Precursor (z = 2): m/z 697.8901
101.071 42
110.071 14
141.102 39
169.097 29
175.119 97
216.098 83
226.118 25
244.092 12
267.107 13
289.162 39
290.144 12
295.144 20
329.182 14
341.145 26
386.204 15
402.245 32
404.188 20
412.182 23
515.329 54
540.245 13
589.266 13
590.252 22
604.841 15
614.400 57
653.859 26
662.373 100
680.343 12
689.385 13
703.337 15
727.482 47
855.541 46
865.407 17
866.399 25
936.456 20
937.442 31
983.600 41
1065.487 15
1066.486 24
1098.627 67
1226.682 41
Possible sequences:
* APQDQQIVLINR (prob. 0.99)
Molecular formula: C60H103N19O19
Calculated mass: 1393.7678 Da
Backbone bonds with an ion: 11 of 11
Protein's organism: Paracoccus denitrificans
Neutral mass: 1393.766 Da
Peak assignments:
mz,ion
175.119,y1
289.162,y2
402.245,y3
515.329,y4
614.400,y5
727.482,y6
855.541,y7
983.600,y8
1098.627,y9
1226.682,y10
662.373,y11++
169.097,b2
412.182,b4
540.245,b5
604.841,y10-H2O++
653.859,y11-NH3++
141.102,a2
216.098,internal QD-CO
226.118,internal PQ
244.092,internal QD
341.145,internal PQD
101.071,immonium Q

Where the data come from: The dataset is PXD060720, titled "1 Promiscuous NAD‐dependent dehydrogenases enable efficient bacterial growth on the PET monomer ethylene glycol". The sample originates from Paracoccus denitrificans SD1. Sample conditions: material: cells. The protease here was trypsin. Instrument = Orbitrap Exploris 480; fragmentation = HCD.